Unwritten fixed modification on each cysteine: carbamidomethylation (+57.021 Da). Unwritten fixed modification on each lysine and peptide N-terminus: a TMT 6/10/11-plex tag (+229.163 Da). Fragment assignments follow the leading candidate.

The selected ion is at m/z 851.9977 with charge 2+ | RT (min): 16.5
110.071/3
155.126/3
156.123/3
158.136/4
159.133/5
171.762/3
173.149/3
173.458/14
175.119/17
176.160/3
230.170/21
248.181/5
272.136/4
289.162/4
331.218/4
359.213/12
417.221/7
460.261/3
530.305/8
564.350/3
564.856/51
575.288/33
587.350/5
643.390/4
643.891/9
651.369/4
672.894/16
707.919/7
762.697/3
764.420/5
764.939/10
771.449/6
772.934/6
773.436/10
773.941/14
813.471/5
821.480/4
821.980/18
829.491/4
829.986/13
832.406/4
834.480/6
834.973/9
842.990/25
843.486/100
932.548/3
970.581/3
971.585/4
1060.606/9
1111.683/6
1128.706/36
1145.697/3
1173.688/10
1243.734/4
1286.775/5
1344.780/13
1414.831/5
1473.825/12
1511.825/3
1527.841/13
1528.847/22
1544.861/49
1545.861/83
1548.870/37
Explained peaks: 175.119 y1, 230.170 cleaved tag, 272.136 y2-NH3, 289.162 y2, 331.218 a1, 359.213 b1, 417.221 y3, 460.261 b2, 530.305 y4, 564.856 y7++, 575.288 b3, 587.350 b6++, 643.390 y5, 643.891 b7++, 672.894 y9++, 707.919 b8++, 764.939 b9++, 771.449 y6, 842.990 prec-H2O++, 843.486 prec-NH3++, 932.548 b4, 1060.606 b5, 1111.683 y7-NH3, 1128.706 y7, 1145.697 a6, 1173.688 b6, 1243.734 y8, 1286.775 b7, 1344.780 y9, 1414.831 b8
Peptide call: ETDKQILQNR, 99%
Theoretical neutral mass: 1701.9779 Da; Error: +1.7 ppm; Matched intensity: 54%; Bond coverage: 9 of 9; Protein: Unconventional myosin-VI (MYO6, Q9UM54); Taxon: Homo sapiens; Stretches of unproven order: none

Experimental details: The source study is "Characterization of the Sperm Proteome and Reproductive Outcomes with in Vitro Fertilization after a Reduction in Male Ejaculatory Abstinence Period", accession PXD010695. The biological material was derived from Homo sapiens. Recorded for this sample: material: sperm from semen; clinical group: normal. enzyme=trypsin. For these measurements the instrument was Orbitrap Fusion and fragmentation was done by HCD.